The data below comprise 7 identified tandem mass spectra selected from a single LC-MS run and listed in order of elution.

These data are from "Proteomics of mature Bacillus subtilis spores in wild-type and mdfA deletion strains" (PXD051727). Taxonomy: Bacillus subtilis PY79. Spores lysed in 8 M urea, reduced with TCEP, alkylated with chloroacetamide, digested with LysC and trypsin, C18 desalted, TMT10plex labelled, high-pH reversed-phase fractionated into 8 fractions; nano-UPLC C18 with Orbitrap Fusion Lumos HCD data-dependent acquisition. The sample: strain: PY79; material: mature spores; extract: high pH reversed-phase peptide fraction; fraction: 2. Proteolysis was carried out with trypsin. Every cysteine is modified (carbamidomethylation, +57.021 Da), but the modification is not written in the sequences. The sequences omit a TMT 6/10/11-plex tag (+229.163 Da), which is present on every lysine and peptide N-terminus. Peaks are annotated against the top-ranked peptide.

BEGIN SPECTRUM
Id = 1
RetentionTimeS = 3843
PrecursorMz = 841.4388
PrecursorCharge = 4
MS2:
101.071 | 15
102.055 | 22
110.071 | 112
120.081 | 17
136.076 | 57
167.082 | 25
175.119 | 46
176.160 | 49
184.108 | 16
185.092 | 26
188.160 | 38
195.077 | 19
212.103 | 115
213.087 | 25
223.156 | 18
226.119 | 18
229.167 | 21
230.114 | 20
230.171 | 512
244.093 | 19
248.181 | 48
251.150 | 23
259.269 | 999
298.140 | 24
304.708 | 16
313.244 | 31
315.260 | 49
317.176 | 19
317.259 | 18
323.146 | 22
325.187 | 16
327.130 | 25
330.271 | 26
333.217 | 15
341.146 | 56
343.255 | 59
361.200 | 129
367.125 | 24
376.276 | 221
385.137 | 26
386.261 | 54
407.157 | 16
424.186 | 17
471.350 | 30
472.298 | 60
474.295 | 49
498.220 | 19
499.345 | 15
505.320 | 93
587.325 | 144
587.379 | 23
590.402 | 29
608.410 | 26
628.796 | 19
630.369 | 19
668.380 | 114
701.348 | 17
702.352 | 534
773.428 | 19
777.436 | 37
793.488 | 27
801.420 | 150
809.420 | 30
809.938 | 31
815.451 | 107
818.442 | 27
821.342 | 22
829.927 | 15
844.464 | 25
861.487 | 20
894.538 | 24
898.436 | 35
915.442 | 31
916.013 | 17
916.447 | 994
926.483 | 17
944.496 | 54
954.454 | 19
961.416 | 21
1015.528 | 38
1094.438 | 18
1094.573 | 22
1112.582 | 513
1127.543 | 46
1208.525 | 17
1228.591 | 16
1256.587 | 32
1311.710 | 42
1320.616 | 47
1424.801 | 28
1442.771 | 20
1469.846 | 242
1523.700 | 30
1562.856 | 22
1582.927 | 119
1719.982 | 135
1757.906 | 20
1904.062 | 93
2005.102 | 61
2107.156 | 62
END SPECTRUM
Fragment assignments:
* 376.28 = y1 +K
* 505.32 = y2 +E
* 668.38 = y3 +Y
* 815.45 = y4 +F
* 944.50 = y5 +E
* 1015.53 = y6 +A
* 1112.58 = y7 +P
* 1469.85 = y8 +K
* 1582.93 = y9 +L
* 1719.98 = y10 +H
* 2107.16 = y14
* 343.26 = b1 +L
* 472.30 = b2 +E
* 587.33 = b3 +D
* 702.35 = b4 +D
* 801.42 = b5 +V
* 916.45 = b6 +D
* 1127.54 = b8 +PN
* 1256.59 = b9 +E
* 926.48 = y5-H2O
* 1094.57 = y7-H2O
* 916.01 = y11-NH3++
* 898.44 = b6-H2O
* 315.26 = a1
* 773.43 = a5
* 1228.59 = a9
* 184.11 = internal PN-CO
* 185.09 = internal DP-CO
* 212.10 = internal PN
* 213.09 = internal DP
* 223.16 = internal HL-CO
* 244.09 = internal NE
* 251.15 = internal HL
* 298.14 = internal PAE
* 323.15 = internal GQH
* 327.13 = internal DPN
* 341.15 = internal PNE
* 471.35 = internal LK
* 608.41 = internal HLK
* 101.07 = imm. Q
* 102.06 = imm. E
* 110.07 = imm. H
* 120.08 = imm. F
* 136.08 = imm. Y
* 230.17 = whole tag
Best candidate: LEDDVDPNETTGQHLKPAEFYEK
ID confidence: 99%
Other contenders: none found
Bonds covered: 18 of 22
Protein match: tRNA uridine(34) hydroxylase (trhO, O31457)

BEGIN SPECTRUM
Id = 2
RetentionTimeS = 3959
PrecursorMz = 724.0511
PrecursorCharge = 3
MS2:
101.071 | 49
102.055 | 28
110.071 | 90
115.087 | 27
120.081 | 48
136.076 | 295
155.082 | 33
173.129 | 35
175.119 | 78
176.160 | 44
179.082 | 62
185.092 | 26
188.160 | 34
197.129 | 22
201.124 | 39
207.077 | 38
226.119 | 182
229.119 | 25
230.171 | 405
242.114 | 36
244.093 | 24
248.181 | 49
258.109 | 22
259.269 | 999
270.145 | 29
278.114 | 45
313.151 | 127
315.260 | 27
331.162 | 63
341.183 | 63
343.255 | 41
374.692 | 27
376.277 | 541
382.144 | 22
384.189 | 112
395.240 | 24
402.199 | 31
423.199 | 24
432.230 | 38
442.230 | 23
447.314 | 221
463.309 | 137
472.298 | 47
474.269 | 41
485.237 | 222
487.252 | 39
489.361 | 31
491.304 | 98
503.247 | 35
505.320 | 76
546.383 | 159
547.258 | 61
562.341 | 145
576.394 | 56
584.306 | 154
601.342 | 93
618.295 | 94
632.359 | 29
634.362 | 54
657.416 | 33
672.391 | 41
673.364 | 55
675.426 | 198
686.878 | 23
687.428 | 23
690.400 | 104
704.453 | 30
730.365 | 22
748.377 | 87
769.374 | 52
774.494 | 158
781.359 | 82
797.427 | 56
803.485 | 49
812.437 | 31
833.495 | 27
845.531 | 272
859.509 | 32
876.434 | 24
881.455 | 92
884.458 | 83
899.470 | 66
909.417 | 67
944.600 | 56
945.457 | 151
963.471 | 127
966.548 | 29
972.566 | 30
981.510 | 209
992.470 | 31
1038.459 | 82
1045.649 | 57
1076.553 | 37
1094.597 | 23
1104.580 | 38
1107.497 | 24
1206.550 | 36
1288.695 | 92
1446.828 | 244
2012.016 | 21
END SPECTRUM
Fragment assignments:
* 376.28 = y1 +K
* 505.32 = y2 +E
* 634.36 = y3 +E
* 797.43 = y4 +Y
* 884.46 = y5 +S
* 981.51 = y6 +P
* 1094.60 = y7 +L
* 343.26 = b1 +L
* 472.30 = b2 +E
* 601.34 = b3 +E
* 748.38 = b4 +M[+15.9949]
* 876.43 = b5 +Q
* 963.47 = b6 +S
* 1076.55 = b7 +I
* 730.37 = b4-H2O
* 812.44 = b5-CH4SO
* 899.47 = b6-CH4SO
* 945.46 = b6-H2O
* 315.26 = a1
* 101.07 = imm. Q
* 102.06 = imm. E
* 136.08 = imm. Y
* 230.17 = whole tag
Best candidate: LEEM[+15.9949]QSILPSYEEK
ID confidence: 99%
Other contenders: none found
Bonds covered: 13 of 13
Protein match: Uncharacterized protein YceH (yceH, O34833)

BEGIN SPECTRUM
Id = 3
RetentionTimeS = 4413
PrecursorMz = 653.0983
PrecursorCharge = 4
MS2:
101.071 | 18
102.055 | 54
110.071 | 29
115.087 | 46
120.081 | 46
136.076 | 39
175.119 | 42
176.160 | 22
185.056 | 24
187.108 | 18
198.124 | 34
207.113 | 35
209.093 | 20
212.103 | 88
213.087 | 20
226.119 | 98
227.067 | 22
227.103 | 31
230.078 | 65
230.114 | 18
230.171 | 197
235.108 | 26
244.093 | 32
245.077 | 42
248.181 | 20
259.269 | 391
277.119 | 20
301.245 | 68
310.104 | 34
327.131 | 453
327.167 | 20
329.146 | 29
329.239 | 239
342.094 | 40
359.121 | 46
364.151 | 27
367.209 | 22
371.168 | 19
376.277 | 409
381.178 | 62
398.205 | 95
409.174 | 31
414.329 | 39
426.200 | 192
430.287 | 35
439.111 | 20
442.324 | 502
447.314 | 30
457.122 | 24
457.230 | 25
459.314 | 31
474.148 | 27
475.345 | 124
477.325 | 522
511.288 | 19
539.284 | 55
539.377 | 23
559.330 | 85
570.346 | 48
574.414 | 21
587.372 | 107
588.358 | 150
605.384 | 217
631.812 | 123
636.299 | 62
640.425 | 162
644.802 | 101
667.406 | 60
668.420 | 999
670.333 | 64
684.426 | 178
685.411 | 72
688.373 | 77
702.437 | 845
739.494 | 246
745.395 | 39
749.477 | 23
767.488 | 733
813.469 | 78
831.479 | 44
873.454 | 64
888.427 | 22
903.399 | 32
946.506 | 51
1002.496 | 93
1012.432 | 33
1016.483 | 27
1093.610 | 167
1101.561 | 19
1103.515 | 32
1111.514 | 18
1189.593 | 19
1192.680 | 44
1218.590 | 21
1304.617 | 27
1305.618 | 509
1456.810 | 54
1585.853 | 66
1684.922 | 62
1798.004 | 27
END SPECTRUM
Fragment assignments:
* 376.28 = y1 +K
* 477.33 = y2 +T
* 605.38 = y3 +Q
* 702.44 = y4 +P
* 831.48 = y5 +E
* 946.51 = y6 +D
* 1189.59 = y8 +NE
* 1304.62 = y9 +D
* 329.24 = b1 +V
* 442.32 = b2 +L
* 539.38 = b3 +P
* 668.42 = b4 +E
* 767.49 = b5 +V
* 1093.61 = b8 +PND
* 1192.68 = b9 +V
* 459.31 = y2-H2O
* 587.37 = y3-H2O
* 588.36 = y3-NH3
* 684.43 = y4-H2O
* 685.41 = y4-NH3
* 813.47 = y5-H2O
* 749.48 = b5-H2O
* 301.25 = a1
* 414.33 = a2
* 640.43 = a4
* 739.49 = a5
* 198.12 = internal PQ-CO
* 209.09 = internal PE-H2O
* 212.10 = internal PN
* 226.12 = internal PQ
* 227.07 = internal ED-H2O
* 227.10 = internal PE
* 230.08 = internal ND
* 230.11 = internal QT
* 244.09 = internal NE
* 245.08 = internal ED
* 327.13 = internal PND
* 327.17 = internal PQT
* 329.15 = internal NDV
* 359.12 = internal DNE
* 426.20 = internal VPND
* 474.15 = internal DNED
* 539.28 = internal PNDVI
* 101.07 = imm. Q
* 102.06 = imm. E
* 230.17 = whole tag
Best candidate: VLPEVPNDVIDNEDEPQTK
ID confidence: 99%
Other contenders: none found
Bonds covered: 15 of 18
Protein match: Probable spore germination lipoprotein YlaJ (ylaJ, O07634)

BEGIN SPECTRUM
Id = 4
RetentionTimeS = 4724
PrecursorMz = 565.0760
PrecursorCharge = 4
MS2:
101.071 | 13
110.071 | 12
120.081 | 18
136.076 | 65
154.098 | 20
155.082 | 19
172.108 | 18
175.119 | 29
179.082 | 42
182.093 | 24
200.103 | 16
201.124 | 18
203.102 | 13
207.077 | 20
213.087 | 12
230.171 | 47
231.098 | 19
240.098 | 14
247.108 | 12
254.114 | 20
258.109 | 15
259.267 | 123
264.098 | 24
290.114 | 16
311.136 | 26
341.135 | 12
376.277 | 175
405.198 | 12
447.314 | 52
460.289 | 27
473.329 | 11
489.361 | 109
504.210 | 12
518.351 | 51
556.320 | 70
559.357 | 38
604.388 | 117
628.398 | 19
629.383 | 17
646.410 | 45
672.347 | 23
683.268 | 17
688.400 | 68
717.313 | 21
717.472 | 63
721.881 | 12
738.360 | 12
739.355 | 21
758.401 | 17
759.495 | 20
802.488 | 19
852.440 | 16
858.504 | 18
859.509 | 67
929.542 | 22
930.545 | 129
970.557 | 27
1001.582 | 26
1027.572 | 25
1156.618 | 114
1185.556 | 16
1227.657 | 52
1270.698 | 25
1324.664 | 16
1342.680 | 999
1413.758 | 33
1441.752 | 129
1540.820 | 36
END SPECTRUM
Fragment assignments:
* 376.28 = y1 +K
* 489.36 = y2 +I
* 604.39 = y3 +D
* 717.47 = y4 +L
* 758.40 = b4
* 970.56 = b6 +VL
* 1027.57 = b7 +G
* 1156.62 = b8 +E
* 1227.66 = b9 +A
* 1342.68 = b10 +D
* 1441.75 = b11 +V
* 1540.82 = b12 +V
* 1324.66 = b10-H2O
* 1413.76 = a11
* 240.10 = internal GEA-H2O
* 258.11 = internal GEA
* 230.17 = whole tag
Best candidate: NREEVLGEADVVLDIK
ID confidence: 99%
Other contenders: none found
Bonds covered: 11 of 15
Protein match: Probable N-acetyl-alpha-D-glucosaminyl L-malate deacetylase 2 (bshB2, O31857)

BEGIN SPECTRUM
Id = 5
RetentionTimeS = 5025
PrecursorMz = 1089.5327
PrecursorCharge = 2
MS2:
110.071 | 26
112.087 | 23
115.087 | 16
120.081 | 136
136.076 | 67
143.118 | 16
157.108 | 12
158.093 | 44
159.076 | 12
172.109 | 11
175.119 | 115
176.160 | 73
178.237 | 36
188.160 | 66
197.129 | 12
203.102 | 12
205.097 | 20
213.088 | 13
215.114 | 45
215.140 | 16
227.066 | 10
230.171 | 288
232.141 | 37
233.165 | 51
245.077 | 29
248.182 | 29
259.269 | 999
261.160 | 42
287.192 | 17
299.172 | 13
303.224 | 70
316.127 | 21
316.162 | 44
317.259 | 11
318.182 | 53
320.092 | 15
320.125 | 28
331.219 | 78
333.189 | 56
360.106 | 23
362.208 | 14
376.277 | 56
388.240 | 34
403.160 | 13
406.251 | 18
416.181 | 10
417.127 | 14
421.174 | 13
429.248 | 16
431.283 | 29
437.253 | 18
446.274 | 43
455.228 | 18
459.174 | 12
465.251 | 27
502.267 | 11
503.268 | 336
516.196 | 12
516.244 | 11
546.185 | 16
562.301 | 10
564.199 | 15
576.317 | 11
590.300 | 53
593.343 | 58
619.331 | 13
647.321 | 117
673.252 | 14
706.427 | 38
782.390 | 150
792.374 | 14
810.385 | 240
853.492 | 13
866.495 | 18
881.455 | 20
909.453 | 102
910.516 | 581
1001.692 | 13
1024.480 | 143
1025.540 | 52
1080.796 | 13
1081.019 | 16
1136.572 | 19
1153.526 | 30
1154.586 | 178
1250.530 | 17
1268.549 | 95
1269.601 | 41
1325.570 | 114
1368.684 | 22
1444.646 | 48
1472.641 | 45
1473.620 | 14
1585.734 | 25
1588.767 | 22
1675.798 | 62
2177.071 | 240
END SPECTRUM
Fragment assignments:
* 175.12 = y1 +R
* 232.14 = y2 +G
* 333.19 = y3 +T
* 446.27 = y4 +I
* 593.34 = y5 +F
* 706.43 = y6 +I
* 853.49 = y7 +F
* 910.52 = y8 +G
* 1025.54 = y9 +D
* 1154.59 = y10 +E
* 1368.68 = y12 +VD
* 1588.77 = y14 +GY
* 1675.80 = y15 +S
* 331.22 = b1 +T
* 388.24 = b2 +G
* 503.27 = b3 +D
* 590.30 = b4 +S
* 647.32 = b5 +G
* 810.39 = b6 +Y
* 909.45 = b7 +V
* 1024.48 = b8 +D
* 1153.53 = b9 +E
* 1268.55 = b10 +D
* 1325.57 = b11 +G
* 1472.64 = b12 +F
* 1585.73 = b13 +I
* 157.11 = y1-H2O
* 158.09 = y1-NH3
* 215.11 = y2-NH3
* 316.16 = y3-NH3
* 429.25 = y4-NH3
* 576.32 = y5-NH3
* 1136.57 = y10-H2O
* 792.37 = b6-H2O
* 1250.53 = b10-H2O
* 303.22 = a1
* 562.30 = a4
* 782.39 = a6
* 881.46 = a7
* 1444.65 = a12
* 1081.02 = parent-NH3++
* 159.08 = internal TG
* 197.13 = internal IT-H2O
* 205.10 = internal GF
* 215.14 = internal IT
* 227.07 = internal DE-H2O
* 233.17 = internal FI-CO
* 245.08 = internal DE
* 261.16 = internal FI
* 318.18 = internal GFI
* 320.13 = internal DGF
* 360.11 = internal DED
* 362.21 = internal FIT
* 417.13 = internal DEDG
* 459.17 = internal VDED
* 465.25 = internal GFIF
* 112.09 = imm. R-NH3
* 120.08 = imm. F
* 136.08 = imm. Y
* 230.17 = whole tag
Best candidate: TGDSGYVDEDGFIFITGR
ID confidence: 99%
Other contenders: none found
Bonds covered: 17 of 17
Protein match: Putative acyl--CoA ligase YdaB (ydaB, P96575)

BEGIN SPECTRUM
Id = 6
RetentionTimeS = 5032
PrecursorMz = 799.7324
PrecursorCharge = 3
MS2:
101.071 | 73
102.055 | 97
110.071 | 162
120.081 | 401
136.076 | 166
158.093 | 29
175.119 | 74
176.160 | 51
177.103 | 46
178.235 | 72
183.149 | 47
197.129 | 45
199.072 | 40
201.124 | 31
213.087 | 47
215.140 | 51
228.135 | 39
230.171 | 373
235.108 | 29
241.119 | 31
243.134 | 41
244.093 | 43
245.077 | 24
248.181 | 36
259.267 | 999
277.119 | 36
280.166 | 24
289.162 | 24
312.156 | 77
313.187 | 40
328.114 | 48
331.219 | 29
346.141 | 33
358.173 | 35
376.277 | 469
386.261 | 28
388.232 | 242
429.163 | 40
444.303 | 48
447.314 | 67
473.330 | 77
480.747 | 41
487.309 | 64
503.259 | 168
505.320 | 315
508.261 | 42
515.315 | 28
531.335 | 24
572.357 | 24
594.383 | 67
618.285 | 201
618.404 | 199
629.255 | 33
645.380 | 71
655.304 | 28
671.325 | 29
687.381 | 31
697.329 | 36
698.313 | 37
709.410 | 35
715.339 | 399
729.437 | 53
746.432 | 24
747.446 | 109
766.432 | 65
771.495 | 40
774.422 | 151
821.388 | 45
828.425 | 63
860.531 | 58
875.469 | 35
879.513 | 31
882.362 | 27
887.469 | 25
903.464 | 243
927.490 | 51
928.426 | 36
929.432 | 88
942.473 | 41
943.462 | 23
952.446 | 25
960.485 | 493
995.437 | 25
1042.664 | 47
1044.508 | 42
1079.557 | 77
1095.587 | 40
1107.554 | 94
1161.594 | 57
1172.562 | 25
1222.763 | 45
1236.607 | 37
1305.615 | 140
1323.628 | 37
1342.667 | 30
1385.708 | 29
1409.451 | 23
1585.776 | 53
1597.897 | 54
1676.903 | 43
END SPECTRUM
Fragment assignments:
* 175.12 = y1 +R
* 289.16 = y3 +GG
* 388.23 = y4 +V
* 503.26 = y5 +D
* 618.29 = y6 +D
* 715.34 = y7 +P
* 358.17 = y7++
* 828.43 = y8 +I
* 927.49 = y9 +V
* 1161.59 = y11 +SF
* 331.22 = b1 +T
* 444.30 = b2 +L
* 531.34 = b3 +S
* 645.38 = b4 +N
* 774.42 = b5 +E
* 903.46 = b6 +E
* 960.49 = b7 +G
* 1107.55 = b8 +F
* 1236.61 = b9 +E
* 1323.63 = b10 +S
* 158.09 = y1-NH3
* 697.33 = y7-H2O
* 698.31 = y7-NH3
* 942.47 = b7-H2O
* 943.46 = b7-NH3
* 1305.62 = b10-H2O
* 875.47 = a6
* 1079.56 = a8
* 328.11 = internal PDD
* 102.06 = imm. E
* 120.08 = imm. F
* 230.17 = whole tag
Best candidate: TLSNEEGFESFVIPDDVGGR
ID confidence: 99%
Other contenders: none found
Bonds covered: 18 of 19
Protein match: Glucose-6-phosphate isomerase (pgi, P80860)

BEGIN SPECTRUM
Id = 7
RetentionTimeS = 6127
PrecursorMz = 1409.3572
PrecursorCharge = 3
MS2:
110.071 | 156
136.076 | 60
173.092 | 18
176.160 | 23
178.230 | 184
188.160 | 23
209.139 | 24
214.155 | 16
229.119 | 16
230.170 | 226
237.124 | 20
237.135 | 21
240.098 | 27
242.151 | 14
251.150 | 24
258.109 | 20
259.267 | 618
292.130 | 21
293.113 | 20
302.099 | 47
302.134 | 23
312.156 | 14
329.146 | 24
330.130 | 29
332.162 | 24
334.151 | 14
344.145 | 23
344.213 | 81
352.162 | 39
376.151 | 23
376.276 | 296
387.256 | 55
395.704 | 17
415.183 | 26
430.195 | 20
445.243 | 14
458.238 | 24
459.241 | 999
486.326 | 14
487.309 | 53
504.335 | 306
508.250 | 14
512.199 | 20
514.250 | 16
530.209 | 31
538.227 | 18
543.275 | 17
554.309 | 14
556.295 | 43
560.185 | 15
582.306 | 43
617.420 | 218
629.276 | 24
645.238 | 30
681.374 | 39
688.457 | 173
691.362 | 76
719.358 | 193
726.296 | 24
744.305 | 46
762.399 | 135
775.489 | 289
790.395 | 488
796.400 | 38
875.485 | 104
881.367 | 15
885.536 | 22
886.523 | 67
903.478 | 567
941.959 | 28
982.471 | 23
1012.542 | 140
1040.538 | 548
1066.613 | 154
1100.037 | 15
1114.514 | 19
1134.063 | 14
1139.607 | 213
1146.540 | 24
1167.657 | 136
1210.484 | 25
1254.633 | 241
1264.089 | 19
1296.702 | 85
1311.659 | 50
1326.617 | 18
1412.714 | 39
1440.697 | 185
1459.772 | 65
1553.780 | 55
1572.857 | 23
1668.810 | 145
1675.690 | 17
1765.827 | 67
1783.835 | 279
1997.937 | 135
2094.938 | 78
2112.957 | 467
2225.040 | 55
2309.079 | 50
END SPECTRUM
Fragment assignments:
* 376.28 = y1 +K
* 504.34 = y2 +Q
* 617.42 = y3 +I
* 688.46 = y4 +A
* 775.49 = y5 +S
* 1066.61 = y7 +YQ
* 1167.66 = y8 +T
* 1296.70 = y9 +E
* 1459.77 = y10 +Y
* 1572.86 = y11 +L
* 344.21 = b1 +N
* 459.24 = b2 +D
* 556.30 = b3 +P
* 719.36 = b4 +Y
* 790.40 = b5 +A
* 903.48 = b6 +L
* 1040.54 = b7 +H
* 1139.61 = b8 +V
* 486.33 = y2-H2O
* 487.31 = y2-NH3
* 885.54 = y6-H2O
* 886.52 = y6-NH3
* 1765.83 = b14-NH3
* 2094.94 = b17-NH3
* 2309.08 = b19-NH3
* 691.36 = a4
* 762.40 = a5
* 875.49 = a6
* 1012.54 = a7
* 173.09 = internal TA
* 209.14 = internal HV-CO
* 214.16 = internal QL-CO
* 229.12 = internal ID
* 237.14 = internal HV
* 240.10 = internal EQ-H2O
* 242.15 = internal QL
* 251.15 = internal LH
* 258.11 = internal EQ
* 292.13 = internal YQ
* 293.11 = internal YE
* 302.13 = internal TAE
* 329.15 = internal AEQ
* 330.13 = internal DDV
* 332.16 = internal PYA
* 344.15 = internal IDD
* 376.15 = internal DPY
* 415.18 = internal GEID
* 430.20 = internal TAEQ
* 445.24 = internal PYAL
* 582.31 = internal PYALH
* 681.37 = internal PYALHV
* 110.07 = imm. H
* 136.08 = imm. Y
* 230.17 = whole tag
Best candidate: NDPYALHVNGEIDDVDDITAEQLYETYQSAIQK
ID confidence: 90%
Other contenders: none found
Bonds covered: 18 of 32
Protein match: Probable inactive metalloprotease YmfF (ymfF, O31764)